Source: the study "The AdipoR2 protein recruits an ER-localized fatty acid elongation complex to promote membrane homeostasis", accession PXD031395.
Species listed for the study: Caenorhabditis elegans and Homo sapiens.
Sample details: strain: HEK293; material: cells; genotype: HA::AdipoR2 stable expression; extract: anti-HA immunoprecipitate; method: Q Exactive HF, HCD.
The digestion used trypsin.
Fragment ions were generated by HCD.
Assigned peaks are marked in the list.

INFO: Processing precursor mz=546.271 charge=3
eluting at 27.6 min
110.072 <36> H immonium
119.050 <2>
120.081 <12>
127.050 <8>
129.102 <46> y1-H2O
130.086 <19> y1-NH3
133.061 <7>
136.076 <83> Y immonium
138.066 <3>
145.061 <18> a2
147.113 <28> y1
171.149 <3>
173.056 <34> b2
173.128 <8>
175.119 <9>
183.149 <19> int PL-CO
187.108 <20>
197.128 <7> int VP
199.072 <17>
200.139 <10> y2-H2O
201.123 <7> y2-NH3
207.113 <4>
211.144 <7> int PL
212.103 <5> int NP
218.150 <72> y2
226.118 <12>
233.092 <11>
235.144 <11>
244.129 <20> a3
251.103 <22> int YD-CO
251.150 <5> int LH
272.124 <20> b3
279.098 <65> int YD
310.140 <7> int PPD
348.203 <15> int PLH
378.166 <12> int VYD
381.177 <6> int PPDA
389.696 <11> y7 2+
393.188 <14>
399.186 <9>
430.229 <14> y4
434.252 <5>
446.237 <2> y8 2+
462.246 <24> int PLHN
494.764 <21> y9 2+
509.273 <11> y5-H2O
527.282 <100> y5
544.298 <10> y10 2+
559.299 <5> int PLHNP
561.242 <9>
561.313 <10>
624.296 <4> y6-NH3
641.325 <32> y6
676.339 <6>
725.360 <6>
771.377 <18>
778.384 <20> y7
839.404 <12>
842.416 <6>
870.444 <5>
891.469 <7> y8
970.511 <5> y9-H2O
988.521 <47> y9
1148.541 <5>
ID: DGVYDVPLHNPPDAK (prob. 99%)
Calculated mass: 1635.7893 Da
Explained intensity: 79%
Backbone bonds with an ion: 11 of 14
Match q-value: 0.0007
Species: Homo sapiens